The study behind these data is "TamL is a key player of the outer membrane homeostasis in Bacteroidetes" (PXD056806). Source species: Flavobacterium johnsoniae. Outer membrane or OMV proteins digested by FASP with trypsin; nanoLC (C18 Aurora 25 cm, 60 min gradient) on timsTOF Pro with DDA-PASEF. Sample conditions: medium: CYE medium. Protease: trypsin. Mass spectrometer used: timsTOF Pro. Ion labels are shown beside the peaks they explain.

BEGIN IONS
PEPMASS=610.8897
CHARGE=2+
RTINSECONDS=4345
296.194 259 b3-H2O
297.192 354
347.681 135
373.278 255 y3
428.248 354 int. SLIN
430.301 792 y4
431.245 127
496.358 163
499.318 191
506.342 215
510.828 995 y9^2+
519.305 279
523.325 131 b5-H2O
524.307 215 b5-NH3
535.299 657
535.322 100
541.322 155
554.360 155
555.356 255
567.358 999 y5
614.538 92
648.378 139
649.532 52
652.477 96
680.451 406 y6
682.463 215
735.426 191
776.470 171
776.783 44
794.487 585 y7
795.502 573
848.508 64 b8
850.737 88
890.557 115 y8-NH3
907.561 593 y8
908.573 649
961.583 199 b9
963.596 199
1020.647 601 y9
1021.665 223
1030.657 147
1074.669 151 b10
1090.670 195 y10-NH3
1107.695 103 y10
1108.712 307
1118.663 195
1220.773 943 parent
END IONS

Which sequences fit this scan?
ISLINIHGLLK
Estimated probability: 0.99
Alternatives: none in contention

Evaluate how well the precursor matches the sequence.
Theory gives m/z 610.8899; the error is then -0.3 ppm.